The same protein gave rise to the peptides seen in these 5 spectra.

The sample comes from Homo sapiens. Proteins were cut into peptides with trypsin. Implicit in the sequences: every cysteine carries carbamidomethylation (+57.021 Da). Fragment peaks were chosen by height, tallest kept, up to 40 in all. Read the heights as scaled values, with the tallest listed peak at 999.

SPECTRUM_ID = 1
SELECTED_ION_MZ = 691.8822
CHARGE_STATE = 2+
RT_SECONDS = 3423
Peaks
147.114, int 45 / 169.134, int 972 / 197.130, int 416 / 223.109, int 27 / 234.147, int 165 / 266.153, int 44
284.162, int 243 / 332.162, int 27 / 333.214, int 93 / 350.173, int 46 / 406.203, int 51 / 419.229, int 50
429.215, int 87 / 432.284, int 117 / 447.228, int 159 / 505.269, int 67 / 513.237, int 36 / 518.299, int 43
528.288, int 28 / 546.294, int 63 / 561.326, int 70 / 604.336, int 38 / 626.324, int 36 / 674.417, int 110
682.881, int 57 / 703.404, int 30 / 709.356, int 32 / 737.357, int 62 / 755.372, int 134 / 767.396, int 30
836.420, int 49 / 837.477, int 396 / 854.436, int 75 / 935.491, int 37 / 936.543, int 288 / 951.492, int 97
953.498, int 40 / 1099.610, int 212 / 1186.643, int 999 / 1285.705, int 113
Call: PVSYVYLEVVSK (confidence 99%)
Ion assignments: 1186.643 = y10; 169.134 = a2; 197.130 = b2; 837.477 = y7; 936.543 = y8; 284.162 = b3; 1099.610 = y9; 234.147 = y2; 447.228 = b4; 432.284 = y4; 1285.705 = y11; 674.417 = y6; 951.492 = b8; 333.214 = y3; 429.215 = b4-H2O; 561.326 = y5; 505.269 = int. VYLE; 546.294 = b5; 682.881 = prec-H2O++; 406.203 = int. YLE; 419.229 = a4; 350.173 = int. VSY; 147.114 = y1; 266.153 = b3-H2O; 518.299 = a5; 513.237 = int. SYVY; 709.356 = b6; 528.288 = b5-H2O; 332.162 = int. VSY-H2O

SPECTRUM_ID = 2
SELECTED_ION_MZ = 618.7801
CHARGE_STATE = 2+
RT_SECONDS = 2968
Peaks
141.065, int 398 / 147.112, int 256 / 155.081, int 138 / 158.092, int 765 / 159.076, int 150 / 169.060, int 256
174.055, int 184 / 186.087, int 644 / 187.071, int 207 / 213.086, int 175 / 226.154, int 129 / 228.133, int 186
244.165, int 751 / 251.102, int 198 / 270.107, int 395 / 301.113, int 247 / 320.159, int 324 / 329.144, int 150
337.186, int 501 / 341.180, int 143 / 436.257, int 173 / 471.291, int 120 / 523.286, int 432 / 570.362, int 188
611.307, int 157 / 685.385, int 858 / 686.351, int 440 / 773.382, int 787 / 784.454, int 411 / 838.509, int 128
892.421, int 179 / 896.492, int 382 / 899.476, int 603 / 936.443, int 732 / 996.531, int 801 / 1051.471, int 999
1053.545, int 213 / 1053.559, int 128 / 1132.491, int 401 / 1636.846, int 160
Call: NADYSYSVW[+3.9949]K (confidence 90%)
Ion assignments: 1051.471 = y8; 773.382 = y6; 158.092 = a2; 936.443 = y7; 186.087 = b2; 337.186 = y2; 686.351 = y5; 523.286 = y4; 320.159 = y2-NH3; 147.112 = y1; 169.060 = b2-NH3; 301.113 = b3; 187.071 = int. AD; 251.102 = int. YS; 436.257 = y3; 159.076 = int. AD-CO

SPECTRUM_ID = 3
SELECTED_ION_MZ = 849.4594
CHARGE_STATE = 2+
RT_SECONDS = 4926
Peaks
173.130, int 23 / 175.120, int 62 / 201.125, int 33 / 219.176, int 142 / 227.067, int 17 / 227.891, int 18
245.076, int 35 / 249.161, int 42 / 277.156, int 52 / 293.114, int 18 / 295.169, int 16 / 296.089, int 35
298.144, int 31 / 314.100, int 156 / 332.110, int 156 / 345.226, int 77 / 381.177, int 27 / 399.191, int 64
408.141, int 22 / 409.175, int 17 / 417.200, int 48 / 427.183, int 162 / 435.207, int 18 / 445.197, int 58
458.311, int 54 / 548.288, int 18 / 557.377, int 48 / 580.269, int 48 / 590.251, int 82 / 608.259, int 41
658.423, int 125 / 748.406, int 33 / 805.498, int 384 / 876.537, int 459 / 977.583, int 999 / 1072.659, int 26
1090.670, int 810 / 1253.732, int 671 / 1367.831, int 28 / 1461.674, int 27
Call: EN[+0.9840]SLYLTAFTVIGIR (confidence 98%)
Ion assignments: 977.583 = y9; 1090.670 = y10; 1253.732 = y11; 876.537 = y8; 805.498 = y7; 427.183 = b4-H2O; 332.110 = b3; 314.100 = b3-H2O; 658.423 = y6; 590.251 = b5-H2O; 345.226 = y3; 175.120 = y1; 445.197 = b4; 458.311 = y4; 277.156 = int. LY; 580.269 = a5; 557.377 = y5; 417.200 = a4; 249.161 = int. LY-CO; 608.259 = b5; 245.076 = b2; 201.125 = int. SL; 1072.659 = y10-H2O; 173.130 = int. SL-CO; 227.067 = b2-H2O

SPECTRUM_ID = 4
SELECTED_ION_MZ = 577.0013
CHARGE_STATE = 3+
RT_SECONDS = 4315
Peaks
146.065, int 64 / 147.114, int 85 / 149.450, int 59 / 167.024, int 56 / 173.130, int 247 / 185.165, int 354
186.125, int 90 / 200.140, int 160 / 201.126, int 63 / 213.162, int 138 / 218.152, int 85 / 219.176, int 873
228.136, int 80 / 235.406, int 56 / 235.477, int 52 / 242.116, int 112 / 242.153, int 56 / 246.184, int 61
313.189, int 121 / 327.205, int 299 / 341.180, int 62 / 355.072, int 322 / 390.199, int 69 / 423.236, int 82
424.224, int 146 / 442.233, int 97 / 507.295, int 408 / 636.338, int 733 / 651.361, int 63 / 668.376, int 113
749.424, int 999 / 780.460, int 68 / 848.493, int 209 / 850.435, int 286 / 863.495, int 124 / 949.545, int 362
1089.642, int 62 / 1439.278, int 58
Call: VLNLPSGVTVLEFNVK (confidence 99%)
Ion assignments: 749.424 = y6; 636.338 = y5; 507.295 = y4; 949.545 = y8; 185.165 = a2; 327.205 = b3; 173.130 = int. VT-CO; 848.493 = y7; 200.140 = int. LN-CO; 213.162 = b2; 863.495 = b9-H2O; 242.116 = int. PSG; 442.233 = int. PSGVT; 147.114 = y1; 228.136 = int. LN; 780.460 = b8; 201.126 = int. VT; 246.184 = y2

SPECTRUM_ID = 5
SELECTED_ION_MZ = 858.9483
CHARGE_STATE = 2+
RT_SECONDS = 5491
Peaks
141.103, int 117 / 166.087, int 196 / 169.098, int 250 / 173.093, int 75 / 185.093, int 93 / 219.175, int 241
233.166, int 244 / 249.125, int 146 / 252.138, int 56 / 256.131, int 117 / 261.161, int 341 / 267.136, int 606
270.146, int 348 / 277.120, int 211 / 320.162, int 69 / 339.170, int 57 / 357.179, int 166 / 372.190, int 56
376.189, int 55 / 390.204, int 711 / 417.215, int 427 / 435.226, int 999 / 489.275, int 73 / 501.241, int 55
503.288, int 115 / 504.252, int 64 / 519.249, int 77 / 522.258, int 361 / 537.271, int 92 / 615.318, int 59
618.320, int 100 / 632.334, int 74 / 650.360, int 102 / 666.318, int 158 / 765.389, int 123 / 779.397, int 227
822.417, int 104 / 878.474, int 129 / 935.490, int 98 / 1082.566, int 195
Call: IFELFEVGFLSPATF (confidence 99%)
Ion assignments: 435.226 = y4; 390.204 = b3; 267.136 = y2; 417.215 = y4-H2O; 522.258 = y5; 270.146 = int. PAT; 261.161 = b2; 169.098 = int. PA; 233.166 = a2; 779.397 = b6; 277.120 = int. FE; 166.087 = y1; 1082.566 = b9; 357.179 = int. SPAT; 249.125 = y2-H2O; 878.474 = b7; 141.103 = int. PA-CO; 256.131 = int. SPA; 503.288 = b4; 650.360 = b5; 935.490 = b8; 185.093 = int. SP; 537.271 = int. FELF; 519.249 = int. ELFE; 173.093 = int. AT; 489.275 = int. LFEV; 320.162 = y3-H2O; 504.252 = y5-H2O; 372.190 = b3-H2O; 252.138 = int. PAT-H2O; 376.189 = int. FEV

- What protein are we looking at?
  Complement C5 (C5, P01031).